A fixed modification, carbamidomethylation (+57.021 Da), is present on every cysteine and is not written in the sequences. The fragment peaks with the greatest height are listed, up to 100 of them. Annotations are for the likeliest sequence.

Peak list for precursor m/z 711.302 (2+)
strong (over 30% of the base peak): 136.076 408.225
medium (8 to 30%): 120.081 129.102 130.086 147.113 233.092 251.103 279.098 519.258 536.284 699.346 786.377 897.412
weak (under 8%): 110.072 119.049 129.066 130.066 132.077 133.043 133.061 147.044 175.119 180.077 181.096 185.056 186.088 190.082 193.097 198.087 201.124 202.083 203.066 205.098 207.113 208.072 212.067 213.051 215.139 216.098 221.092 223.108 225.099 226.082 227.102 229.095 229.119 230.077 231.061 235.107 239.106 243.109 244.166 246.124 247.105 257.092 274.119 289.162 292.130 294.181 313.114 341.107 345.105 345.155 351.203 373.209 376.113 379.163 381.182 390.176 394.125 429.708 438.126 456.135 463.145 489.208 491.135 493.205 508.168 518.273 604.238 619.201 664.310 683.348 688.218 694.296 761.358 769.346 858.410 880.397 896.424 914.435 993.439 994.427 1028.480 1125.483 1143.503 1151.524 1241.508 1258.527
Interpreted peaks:
- 147.113: y1
- 294.181: y2
- 351.203: y3
- 408.225: y4
- 536.284: y5
- 699.346: y6
- 786.377: y7
- 914.435: y8
- 1028.480: y9
- 1143.503: y10
- 1258.527: y11
- 279.098: b2
- 394.125: b3
- 508.168: b4
- 129.102: y1-H2O
- 130.086: y1-NH3
- 519.258: y5-NH3
- 769.346: y7-NH3
- 896.424: y8-H2O
- 897.412: y8-NH3
- 1241.508: y11-NH3
- 376.113: b3-H2O
- 619.201: b5-NH3
- 251.103: a2
- 186.088: internal QG
- 198.087: internal QS-H2O
- 202.083: internal DN-CO
- 203.066: internal N(+0.98)D-CO
- 205.098: internal GF
- 216.098: internal QS
- 230.077: internal DN
- 231.061: internal N(+0.98)D
- 243.109: internal NQ
- 292.130: internal YQ
- 345.105: internal N(+0.98)DN
- 379.163: internal QSY
- 390.176: internal QGGF
- 493.205: internal NQSY
- 120.081: imm. F
- 136.076: imm. Y
Peptide matches:
#1 YN(+0.98)DNQSYQGGFK: 99%
Mods: deamidation on N2
Elemental formula: C62H84N16O23
Theoretical neutral mass: 1420.5895 Da
Share of listed intensity explained: 72%
Cleavages seen: 11 of 11
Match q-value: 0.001
Order taken from the database: none

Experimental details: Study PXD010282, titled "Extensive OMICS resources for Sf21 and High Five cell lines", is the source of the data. Organisms in this study: Spodoptera frugiperda and Trichoplusia ni. Conditions of this sample: strain: Sf21; material: cells; extract: tryptic peptides, high pH reversed-phase prefractionated; method: MaxQuant Andromeda peak list, HCD FTMS. Digest: trypsin. Note that fragments of known charge are reported as if singly charged.